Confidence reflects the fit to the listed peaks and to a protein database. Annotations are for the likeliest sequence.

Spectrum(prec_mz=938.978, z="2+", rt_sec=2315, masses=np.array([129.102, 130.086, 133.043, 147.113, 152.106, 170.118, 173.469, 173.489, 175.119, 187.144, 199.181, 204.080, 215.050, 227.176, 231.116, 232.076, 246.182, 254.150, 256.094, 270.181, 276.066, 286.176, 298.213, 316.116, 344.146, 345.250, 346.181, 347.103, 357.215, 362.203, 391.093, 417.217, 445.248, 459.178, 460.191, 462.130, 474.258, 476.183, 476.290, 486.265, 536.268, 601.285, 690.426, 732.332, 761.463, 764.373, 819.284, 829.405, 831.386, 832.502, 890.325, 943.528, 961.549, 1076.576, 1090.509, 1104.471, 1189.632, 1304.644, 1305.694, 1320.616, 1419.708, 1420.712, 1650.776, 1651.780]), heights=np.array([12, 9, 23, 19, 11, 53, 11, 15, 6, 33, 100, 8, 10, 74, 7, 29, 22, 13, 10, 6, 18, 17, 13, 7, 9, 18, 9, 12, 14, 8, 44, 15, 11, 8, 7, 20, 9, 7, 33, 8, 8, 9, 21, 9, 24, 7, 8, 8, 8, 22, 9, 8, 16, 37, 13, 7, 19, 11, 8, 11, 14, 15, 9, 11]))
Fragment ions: 147.113 [y1+ +K] | 246.182 [y2+ +V] | 345.250 [y3+ +V] | 476.290 [y4+ +M] | 690.426 [y5+ +K[hydroxyisobutyryl]] | 761.463 [y6+ +A] | 832.502 [y7+ +A] | 961.549 [y8+ +E] | 1076.576 [y9+ +D] | 1419.708 [y12+ +DDL] | 1650.776 [y14+ +AC[Carbamidomethyl]] | 227.176 [b2+ +IL] | 298.213 [b3+ +A] | 129.102 [y1-H2O+] | 130.086 [y1-NH3+] | 943.528 [y8-H2O+] | 199.181 [a2+] | 204.080 [internal AC[Carbamidomethyl]-CO] | 231.116 [internal MV] | 232.076 [internal AC[Carbamidomethyl]] | 276.066 [internal C[Carbamidomethyl]D] | 286.176 [internal AK[hydroxyisobutyryl]] | 316.116 [internal DEA] | 344.146 [internal DDL] | 346.181 [internal K[hydroxyisobutyryl]M] | 347.103 [internal AC[Carbamidomethyl]D] | 357.215 [internal AAK[hydroxyisobutyryl]] | 391.093 [internal C[Carbamidomethyl]DD] | 417.217 [internal AK[hydroxyisobutyryl]M] | 445.248 [internal K[hydroxyisobutyryl]MV] | 462.130 [internal AC[Carbamidomethyl]DD] | 133.043 [immonium C(cam)] | 1420.712 [y12+ 13C] | 1651.780 [y14+ 13C]
Proposed sequence: ILAC[Carbamidomethyl]DDLDEAAK[hydroxyisobutyryl]MVVK
Probability correct: 0.90
Elemental formula: C80H137N19O28S2
Calculated monoisotopic mass: 1875.9322 Da
Explained intensity: 67%
Backbone bonds with an ion: 12 of 15
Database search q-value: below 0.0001
From protein: Succinate--CoA ligase [ADP-forming] subunit beta, mitochondrial (Sucla2, Q9Z2I9)
Location: 427-442
Observed mass: 1875.941 Da
Residues whose order the peaks leave open: D5-L7

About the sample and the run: This sample is of Mus musculus origin. Protein cleavage by trypsin. Acquisition details: instrument Q Exactive Plus, fragmentation HCD.